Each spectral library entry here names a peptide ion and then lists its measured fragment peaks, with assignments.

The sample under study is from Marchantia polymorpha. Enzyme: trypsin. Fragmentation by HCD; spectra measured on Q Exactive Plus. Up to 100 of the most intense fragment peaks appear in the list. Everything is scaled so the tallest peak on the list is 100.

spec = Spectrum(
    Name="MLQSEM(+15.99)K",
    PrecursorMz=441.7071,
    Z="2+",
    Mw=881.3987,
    data=[
    (101.071, 17, "Q immonium"),
    (102.055, 5, "E immonium"),
    (104.046, 3),
    (104.053, 37, "M immonium"),
    (112.040, 3),
    (112.087, 2),
    (115.050, 2),
    (115.087, 3),
    (120.081, 12),
    (128.071, 2),
    (128.081, 4),
    (129.066, 8),
    (129.102, 33, "y1-H2O"),
    (130.086, 12, "y1-NH3"),
    (131.081, 3),
    (131.117, 3),
    (136.075, 3),
    (143.081, 2),
    (143.118, 2),
    (145.061, 2),
    (145.096, 2),
    (147.113, 37, "y1"),
    (152.070, 3),
    (153.066, 4),
    (155.081, 8),
    (158.092, 5),
    (159.077, 2),
    (172.071, 2),
    (172.116, 23),
    (173.091, 4),
    (173.129, 3),
    (175.119, 20),
    (181.097, 2),
    (191.118, 5),
    (198.086, 2),
    (199.179, 2),
    (201.086, 3),
    (201.123, 3),
    (212.103, 5),
    (217.080, 2, "SE internal"),
    (217.136, 100, "a2"),
    (219.112, 3),
    (226.082, 2),
    (226.118, 2),
    (230.149, 5, "y2-CH4SO"),
    (238.117, 2),
    (240.098, 7),
    (242.151, 5, "LQ internal"),
    (242.185, 2),
    (243.110, 3),
    (245.131, 13, "b2"),
    (246.156, 15),
    (260.197, 8),
    (268.164, 2),
    (270.150, 5),
    (277.085, 2, "EM(+15.99) internal"),
    (281.125, 3),
    (294.147, 13, "y2"),
    (296.123, 3),
    (310.639, 4, "y5-H2O(2+)"),
    (311.134, 3, "y5-NH3(2+)"),
    (323.167, 2),
    (327.169, 3),
    (328.114, 2),
    (341.181, 3),
    (354.139, 3),
    (356.196, 4),
    (359.239, 9),
    (373.188, 2, "b3"),
    (376.188, 2, "y6(2+)"),
    (398.704, 2),
    (403.695, 3),
    (405.178, 4, "y3-H2O"),
    (412.206, 7),
    (423.188, 3, "y3"),
    (424.221, 3),
    (446.223, 15, "y4-CH4SO"),
    (470.272, 3),
    (482.200, 2),
    (487.297, 5),
    (489.243, 2),
    (510.222, 20, "y4"),
    (550.013, 2),
    (556.271, 8),
    (557.255, 18),
    (574.282, 16, "y5-CH4SO"),
    (584.310, 4),
    (595.282, 2),
    (601.340, 20),
    (620.269, 13, "y5-H2O"),
    (621.254, 16, "y5-NH3"),
    (633.298, 2),
    (638.278, 21, "y5"),
    (640.211, 3),
    (687.364, 10, "y6-CH4SO"),
    (712.369, 8),
    (716.331, 2),
    (729.397, 7),
    (751.365, 18, "y6"),
    (840.432, 8)
]
)
Confidence in the match: very strong

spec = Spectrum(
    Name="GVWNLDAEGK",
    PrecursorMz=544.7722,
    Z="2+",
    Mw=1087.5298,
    data=[
    (103.605, 2),
    (120.081, 3),
    (127.087, 2),
    (129.102, 78, "a2"),
    (130.065, 7),
    (130.086, 5, "y1-NH3"),
    (132.081, 8),
    (133.043, 2),
    (136.076, 2),
    (141.074, 2),
    (143.118, 4),
    (147.113, 8, "y1"),
    (156.112, 2),
    (157.097, 15, "b2"),
    (159.078, 3, "DA-CO internal"),
    (159.091, 100, "W immonium"),
    (159.105, 3),
    (170.059, 14),
    (171.112, 8),
    (173.128, 5),
    (175.119, 3),
    (186.124, 3, "y2-H2O"),
    (187.071, 2, "DA internal"),
    (187.086, 12),
    (187.144, 4),
    (200.138, 3, "NL-CO internal"),
    (201.086, 2, "AE internal"),
    (201.123, 2),
    (204.114, 2),
    (204.134, 26, "y2"),
    (214.097, 4),
    (215.138, 4),
    (228.134, 6, "NL internal"),
    (239.079, 1),
    (256.108, 2),
    (272.159, 2),
    (273.134, 2, "WN-CO internal"),
    (284.102, 15),
    (284.196, 2),
    (286.140, 2),
    (294.181, 2),
    (301.128, 12, "WN internal"),
    (315.165, 7, "y3-H2O"),
    (317.217, 4),
    (333.175, 8, "y3"),
    (343.164, 3),
    (347.098, 2),
    (348.853, 1),
    (352.163, 3),
    (369.189, 2),
    (373.138, 2),
    (380.159, 2),
    (385.244, 2),
    (386.202, 2, "y4-H2O"),
    (397.181, 2),
    (401.198, 2),
    (404.212, 20, "y4"),
    (408.729, 2),
    (412.197, 2),
    (414.201, 5),
    (416.284, 7),
    (449.697, 10),
    (458.212, 19, "y8-NH3(2+)"),
    (466.725, 4, "y8(2+)"),
    (473.424, 2),
    (473.936, 2),
    (480.279, 2),
    (495.187, 2),
    (501.226, 2, "y5-H2O"),
    (512.211, 4),
    (519.239, 27, "y5"),
    (525.281, 2),
    (529.226, 2),
    (536.252, 2, "p-NH3(2+)"),
    (553.276, 2, "b5-NH3"),
    (572.349, 3),
    (600.268, 2),
    (618.344, 4),
    (632.323, 31, "y6"),
    (642.307, 3),
    (671.413, 2),
    (705.377, 15),
    (712.298, 2),
    (729.335, 9, "y7-NH3"),
    (746.365, 48, "y7"),
    (757.334, 2),
    (786.353, 3),
    (802.327, 2),
    (806.423, 31),
    (816.446, 2),
    (832.414, 2),
    (868.388, 2, "b8-NH3"),
    (885.423, 3),
    (914.434, 2, "y8-H2O"),
    (915.415, 5, "y8-NH3"),
    (919.501, 5),
    (932.260, 2),
    (932.444, 32, "y8"),
    (974.504, 4),
    (976.526, 16)
]
)
Confidence in the match: very strong

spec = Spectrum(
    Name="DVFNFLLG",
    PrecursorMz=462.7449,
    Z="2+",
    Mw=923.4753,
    data=[
    (120.072, 2),
    (120.081, 31, "F immonium"),
    (127.086, 2),
    (140.936, 1),
    (142.086, 2),
    (149.044, 4),
    (167.055, 12),
    (169.096, 2),
    (187.107, 49, "a2"),
    (187.124, 2),
    (189.105, 1),
    (189.123, 36, "y2"),
    (199.180, 3),
    (215.102, 15, "b2"),
    (217.096, 1),
    (219.148, 1),
    (223.063, 5),
    (225.042, 4),
    (227.175, 2),
    (233.164, 3),
    (234.123, 7),
    (245.092, 1),
    (247.143, 1),
    (255.168, 2),
    (261.159, 3),
    (262.118, 35),
    (267.001, 1),
    (279.144, 2),
    (283.164, 4),
    (299.061, 3),
    (316.165, 3),
    (317.148, 6),
    (328.186, 1),
    (341.016, 6),
    (342.995, 2),
    (347.209, 2),
    (355.068, 1),
    (358.175, 1),
    (359.027, 100),
    (361.185, 3, "VFN internal"),
    (362.169, 10, "b3"),
    (364.164, 3),
    (375.201, 7, "NFL internal"),
    (376.187, 2),
    (377.145, 3),
    (389.180, 2),
    (409.185, 17, "FNF internal"),
    (409.235, 2),
    (419.298, 1),
    (429.087, 47),
    (431.191, 2),
    (442.160, 1),
    (445.119, 7),
    (447.098, 2),
    (448.220, 1, "a4"),
    (459.185, 2, "b4-NH3"),
    (473.199, 2),
    (474.872, 1),
    (476.212, 21, "b4"),
    (477.254, 5),
    (480.259, 1),
    (490.229, 3),
    (494.270, 2),
    (505.244, 2),
    (507.186, 3),
    (508.256, 2, "VFNF internal"),
    (522.268, 4, "FNFL internal"),
    (524.210, 4),
    (536.248, 2),
    (544.275, 3),
    (560.245, 1),
    (574.267, 2),
    (578.258, 8),
    (589.300, 1),
    (590.331, 1),
    (592.273, 2),
    (595.284, 6, "a5"),
    (606.254, 6, "b5-NH3"),
    (607.357, 1),
    (620.270, 2),
    (623.280, 34, "b5"),
    (637.301, 1),
    (653.048, 1),
    (691.339, 4),
    (708.370, 1, "a6"),
    (719.337, 3, "b6-NH3"),
    (736.358, 2, "b6")
]
)
Confidence in the match: strong

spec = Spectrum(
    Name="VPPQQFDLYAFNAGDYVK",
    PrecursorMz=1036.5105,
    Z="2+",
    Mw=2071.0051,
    data=[
    (101.071, 2, "Q immonium"),
    (109.656, 1),
    (109.665, 5),
    (109.720, 4),
    (115.087, 2),
    (120.081, 4, "F immonium"),
    (126.055, 3),
    (129.102, 3, "y1-H2O"),
    (130.086, 3, "y1-NH3"),
    (136.075, 11, "Y immonium"),
    (147.112, 6, "y1"),
    (169.133, 31, "a2"),
    (171.113, 1),
    (175.119, 4),
    (186.087, 2, "NA internal"),
    (195.113, 1, "PP internal"),
    (197.128, 22, "b2"),
    (218.150, 1),
    (226.118, 7, "PQ internal"),
    (230.077, 3),
    (246.180, 4, "y2"),
    (257.125, 1, "QQ internal"),
    (262.120, 1, "FN internal"),
    (273.119, 1),
    (288.202, 8),
    (294.181, 2, "b3"),
    (297.156, 1),
    (323.170, 5, "PPQ internal"),
    (333.156, 1, "AFN internal"),
    (354.177, 4, "PQQ internal"),
    (358.136, 2, "NAGD internal"),
    (393.139, 8),
    (394.245, 1, "a4"),
    (404.229, 1, "b4-H2O"),
    (409.243, 5, "y3"),
    (422.240, 3, "b4"),
    (451.229, 5, "PPQQ internal"),
    (490.262, 4),
    (505.206, 1),
    (524.271, 2, "y4"),
    (550.296, 5, "b5"),
    (569.270, 1),
    (581.293, 5, "y5"),
    (589.334, 4),
    (598.300, 3, "PPQQF internal"),
    (616.270, 2, "PQQFD internal"),
    (652.328, 3, "y6"),
    (696.830, 3),
    (697.359, 3, "b6"),
    (702.414, 2),
    (713.324, 7, "PPQQFD internal"),
    (716.334, 1),
    (729.356, 1, "PQQFDL internal"),
    (759.414, 2),
    (766.372, 6, "y7"),
    (777.434, 27),
    (777.935, 35),
    (812.389, 1, "b7"),
    (826.406, 3),
    (880.916, 2, "y15-H2O(2+)"),
    (887.498, 4),
    (913.439, 7, "y8"),
    (925.478, 2, "b8"),
    (929.934, 2, "y16-NH3(2+)"),
    (938.448, 7, "y16(2+)"),
    (963.457, 1),
    (973.541, 1),
    (974.525, 6),
    (977.964, 1, "y17-H2O(2+)"),
    (978.463, 4, "y17-NH3(2+)"),
    (984.477, 10, "y9"),
    (986.974, 100, "y17(2+)"),
    (989.472, 3),
    (1027.497, 1, "p-H2O(2+)"),
    (1028.000, 2, "p-NH3(2+)"),
    (1060.504, 5),
    (1088.545, 3, "b9"),
    (1102.581, 2),
    (1147.538, 8, "y10"),
    (1159.578, 2, "b10"),
    (1173.661, 2),
    (1203.628, 2),
    (1207.586, 3),
    (1244.696, 1),
    (1260.622, 7, "y11"),
    (1331.737, 3),
    (1332.710, 1),
    (1375.645, 6, "y12"),
    (1516.817, 3),
    (1517.787, 2),
    (1522.715, 8, "y13"),
    (1553.866, 6),
    (1554.870, 7),
    (1564.696, 2),
    (1610.729, 1),
    (1633.742, 2, "y14-NH3"),
    (1650.768, 4, "y14"),
    (1693.640, 1),
    (1875.886, 18, "y16"),
    (1877.861, 3)
]
)
Confidence in the match: very strong

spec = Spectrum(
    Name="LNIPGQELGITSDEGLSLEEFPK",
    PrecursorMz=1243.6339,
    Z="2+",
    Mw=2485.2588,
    data=[
    (106.934, 3),
    (118.724, 2),
    (119.274, 3),
    (119.281, 5),
    (123.173, 2),
    (126.054, 7),
    (129.102, 4, "y1-H2O"),
    (136.076, 4),
    (138.054, 8),
    (146.081, 2),
    (168.065, 4),
    (175.118, 4),
    (204.085, 22),
    (210.693, 3),
    (211.064, 3),
    (226.118, 3),
    (226.152, 3, "y2-H2O"),
    (228.133, 30, "b2"),
    (244.164, 16, "y2"),
    (256.164, 2),
    (266.522, 3),
    (283.138, 10, "PGQ internal"),
    (293.110, 2),
    (341.219, 3, "b3"),
    (383.191, 4),
    (391.236, 5, "y3"),
    (412.183, 14, "PGQE internal"),
    (473.886, 4),
    (475.139, 3),
    (497.269, 3),
    (520.274, 5, "y4"),
    (525.263, 11, "PGQEL internal"),
    (582.286, 5, "PGQELG internal"),
    (649.320, 7, "y5"),
    (667.374, 5),
    (684.443, 3),
    (695.370, 8),
    (735.356, 3, "b7-NH3"),
    (752.390, 8, "b7"),
    (796.405, 4),
    (849.428, 8, "y7"),
    (865.471, 5, "b8"),
    (903.426, 4),
    (1019.539, 6, "y9"),
    (1035.580, 5, "b10"),
    (1064.525, 5, "y20-H2O(2+)"),
    (1065.005, 7, "y20-NH3(2+)"),
    (1070.464, 3),
    (1073.304, 5),
    (1073.528, 100, "y20(2+)"),
    (1130.055, 10, "y21(2+)"),
    (1133.057, 3),
    (1148.573, 6, "y10"),
    (1160.522, 3),
    (1207.582, 3),
    (1263.596, 5, "y11"),
    (1294.626, 3),
    (1313.540, 3),
    (1350.649, 12, "y12"),
    (1433.662, 6, "y13-H2O"),
    (1451.680, 33, "y13"),
    (1457.671, 3),
    (1524.783, 4),
    (1530.155, 3),
    (1564.748, 4, "y14"),
    (1621.788, 27, "y15"),
    (1622.736, 7),
    (1734.836, 9),
    (1853.965, 3),
    (1863.875, 4),
    (2021.881, 3),
    (2048.873, 3),
    (2146.010, 5)
]
)
Confidence in the match: very strong